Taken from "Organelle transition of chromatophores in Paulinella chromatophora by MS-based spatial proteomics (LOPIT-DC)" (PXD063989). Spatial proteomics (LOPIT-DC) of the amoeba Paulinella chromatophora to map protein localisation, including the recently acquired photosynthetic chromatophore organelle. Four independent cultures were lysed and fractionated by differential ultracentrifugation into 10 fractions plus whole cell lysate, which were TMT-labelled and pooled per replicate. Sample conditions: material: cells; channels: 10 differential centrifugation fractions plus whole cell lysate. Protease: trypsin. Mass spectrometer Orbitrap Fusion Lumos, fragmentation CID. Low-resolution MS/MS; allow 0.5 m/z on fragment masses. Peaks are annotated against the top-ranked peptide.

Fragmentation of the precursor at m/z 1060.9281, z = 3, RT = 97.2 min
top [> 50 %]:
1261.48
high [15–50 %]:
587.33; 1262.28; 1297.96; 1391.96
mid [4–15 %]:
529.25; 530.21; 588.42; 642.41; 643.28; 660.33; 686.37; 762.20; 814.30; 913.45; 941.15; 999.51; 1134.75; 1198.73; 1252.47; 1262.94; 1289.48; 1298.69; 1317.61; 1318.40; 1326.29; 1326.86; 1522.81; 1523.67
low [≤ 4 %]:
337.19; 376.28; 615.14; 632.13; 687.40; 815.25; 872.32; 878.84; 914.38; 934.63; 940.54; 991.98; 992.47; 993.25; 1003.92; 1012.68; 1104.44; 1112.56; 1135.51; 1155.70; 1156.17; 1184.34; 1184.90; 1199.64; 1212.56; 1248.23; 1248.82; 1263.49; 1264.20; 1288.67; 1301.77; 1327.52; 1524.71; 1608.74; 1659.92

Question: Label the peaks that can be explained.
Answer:
376.28	y1 +K(tmt)
530.21	y3 +PG
587.33	y4 +G
686.37	y5 +V
814.30	y6 +Q
913.45	y7 +V
1012.68	y8 +V
1198.73	y10 +GE
1522.81	y13 +PQV
940.54	y14 2+ +K(tmt)
1212.56	y19 2+
1261.48	y20 2+ +P
660.33	b7
872.32	b9 +PD
1301.77	b13
991.98	b17 2+
1134.75	b20 2+ +GEV
1184.34	b21 2+ +V
1248.23	b22 2+ +Q
1326.29	b24 2+ +VG
529.25	b6-H2O
642.41	b7-H2O or b13-H2O 2+
1297.96	b23 2+ or y11
588.42	y4 isotope
687.40	y5 isotope
815.25	y6 isotope
914.38	y7 isotope
1199.64	y10 isotope

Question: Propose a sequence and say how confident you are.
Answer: TAGGIFLPDTAQEK(tmt)PQVGEVVQVGPGK(tmt) (0.99)

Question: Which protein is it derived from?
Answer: Co-chaperonin GroES (groES, B1X3Z6), residues 29 to 55.

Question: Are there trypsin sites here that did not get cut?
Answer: Count: 0.

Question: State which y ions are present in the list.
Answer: y1, y3, y4, y5, y6, y7, y8, y10, y13, y14, y19 and y20.

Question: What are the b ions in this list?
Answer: b7, b9, b13, b17, b20, b21, b22 and b24.